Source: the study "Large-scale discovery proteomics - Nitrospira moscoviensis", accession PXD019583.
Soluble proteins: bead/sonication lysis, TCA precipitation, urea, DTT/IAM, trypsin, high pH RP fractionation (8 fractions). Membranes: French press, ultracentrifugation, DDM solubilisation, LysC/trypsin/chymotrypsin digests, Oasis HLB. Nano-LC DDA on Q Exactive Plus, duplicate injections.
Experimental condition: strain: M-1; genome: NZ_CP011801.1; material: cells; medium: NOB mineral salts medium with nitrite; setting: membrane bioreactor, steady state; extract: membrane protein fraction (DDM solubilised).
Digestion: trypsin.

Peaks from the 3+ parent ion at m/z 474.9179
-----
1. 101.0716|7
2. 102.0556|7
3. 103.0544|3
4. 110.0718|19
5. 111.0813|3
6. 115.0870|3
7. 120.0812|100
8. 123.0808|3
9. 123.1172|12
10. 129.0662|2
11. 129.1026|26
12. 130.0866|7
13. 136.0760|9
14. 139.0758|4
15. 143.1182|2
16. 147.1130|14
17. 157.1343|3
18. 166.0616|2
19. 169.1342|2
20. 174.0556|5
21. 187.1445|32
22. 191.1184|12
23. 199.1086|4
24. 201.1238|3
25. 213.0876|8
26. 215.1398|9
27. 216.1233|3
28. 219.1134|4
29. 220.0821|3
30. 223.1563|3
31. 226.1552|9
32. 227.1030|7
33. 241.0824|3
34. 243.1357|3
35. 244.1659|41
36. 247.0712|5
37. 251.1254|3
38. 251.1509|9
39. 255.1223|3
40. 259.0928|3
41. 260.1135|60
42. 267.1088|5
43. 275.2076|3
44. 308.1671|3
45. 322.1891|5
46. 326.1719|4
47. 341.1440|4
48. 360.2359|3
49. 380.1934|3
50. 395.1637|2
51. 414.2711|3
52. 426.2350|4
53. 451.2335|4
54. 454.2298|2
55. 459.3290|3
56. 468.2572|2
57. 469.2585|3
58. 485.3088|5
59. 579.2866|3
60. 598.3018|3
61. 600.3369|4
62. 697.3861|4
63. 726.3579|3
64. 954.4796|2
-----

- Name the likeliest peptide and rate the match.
  - FALHEQPDAGLPK - 0.99

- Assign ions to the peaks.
  - Q immonium, 101.0716
- E immonium, 102.0556
- H immonium, 110.0718
- F immonium, 120.0812
- AG internal, 129.0662
- y1-H2O, 129.1026
- y1-NH3, 130.0866
- y1, 147.1130
- a2, 191.1184
- PD internal, 213.0876
- b2, 219.1134
- LH-CO internal, 223.1563
- y2-H2O, 226.1552
- y2, 244.1659
- LH internal, 251.1509
- HE internal, 267.1088
- ALH internal, 322.1891
- QPD internal, 341.1440
- LHE internal, 380.1934
- y4, 414.2711
- ALHE internal, 451.2335
- PDAGL internal, 454.2298
- b4, 469.2585
- y5, 485.3088
- b5, 598.3018
- y6, 600.3369
- y7, 697.3861
- b6, 726.3579